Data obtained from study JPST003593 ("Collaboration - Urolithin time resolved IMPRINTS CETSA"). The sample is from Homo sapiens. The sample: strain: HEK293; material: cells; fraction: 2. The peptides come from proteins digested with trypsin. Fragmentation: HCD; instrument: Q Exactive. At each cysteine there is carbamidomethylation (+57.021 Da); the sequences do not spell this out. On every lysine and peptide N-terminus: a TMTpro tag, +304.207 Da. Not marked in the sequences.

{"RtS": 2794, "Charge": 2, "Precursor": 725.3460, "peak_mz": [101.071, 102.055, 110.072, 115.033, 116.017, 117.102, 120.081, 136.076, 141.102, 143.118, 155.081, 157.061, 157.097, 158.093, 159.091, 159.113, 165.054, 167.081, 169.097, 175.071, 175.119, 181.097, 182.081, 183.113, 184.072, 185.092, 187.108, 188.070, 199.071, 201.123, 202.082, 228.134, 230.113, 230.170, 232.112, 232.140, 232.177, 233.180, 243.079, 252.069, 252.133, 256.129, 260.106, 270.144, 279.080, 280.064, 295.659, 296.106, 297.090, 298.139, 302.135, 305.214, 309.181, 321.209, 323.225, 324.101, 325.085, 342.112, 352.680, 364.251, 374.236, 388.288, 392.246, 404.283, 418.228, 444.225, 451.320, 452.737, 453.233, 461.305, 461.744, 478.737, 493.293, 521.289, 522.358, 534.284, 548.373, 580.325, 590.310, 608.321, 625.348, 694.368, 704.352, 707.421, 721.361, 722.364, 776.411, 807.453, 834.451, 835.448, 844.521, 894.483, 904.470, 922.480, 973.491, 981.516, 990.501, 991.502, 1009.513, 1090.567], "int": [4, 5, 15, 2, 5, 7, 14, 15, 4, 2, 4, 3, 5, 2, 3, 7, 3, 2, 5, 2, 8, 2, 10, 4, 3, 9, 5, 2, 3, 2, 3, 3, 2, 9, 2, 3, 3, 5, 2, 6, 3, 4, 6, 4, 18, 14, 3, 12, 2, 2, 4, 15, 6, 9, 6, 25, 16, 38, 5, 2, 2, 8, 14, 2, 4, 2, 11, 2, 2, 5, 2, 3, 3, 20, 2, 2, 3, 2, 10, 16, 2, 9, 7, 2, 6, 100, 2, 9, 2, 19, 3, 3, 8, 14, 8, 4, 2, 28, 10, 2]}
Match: SESNLSSVCY
P(correct): 99%
Modified residues: only the fixed ones
Formula: C54[13C]7H97N13[15N]2O23S
Monoisotopic mass: 1448.6778 Da
Precursor error: -0.2 ppm
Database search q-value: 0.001
Source protein: DCC-interacting protein 13-alpha (APPL1, Q9UKG1)
Peak identities:
y1: 182.08
y2: 342.11
b1: 392.25
b2: 521.29
b3: 608.32
b4: 722.36
b5: 835.45
b6: 922.48
b7: 1009.51
y2-H2O: 324.10
b3-H2O: 590.31
b4-H2O: 704.35
b6-H2O: 904.47
b7-H2O: 991.50
b8-H2O: 1090.57
a1: 364.25
a2: 493.29
a3: 580.33
a4: 694.37
a5: 807.45
a6: 894.48
a7: 981.52
internal-SS-H2O: 157.06
internal-SV-CO: 159.11
internal-SV-H2O: 169.10
internal-SS: 175.07
internal-LS-H2O: 183.11
internal-SN-H2O: 184.07
internal-SV: 187.11
internal-LS: 201.12
internal-SN: 202.08
internal-NL: 228.13
internal-VC-CO: 232.11
internal-VC: 260.11
imm. E: 102.06
imm. Y: 136.08
whole tag: 305.21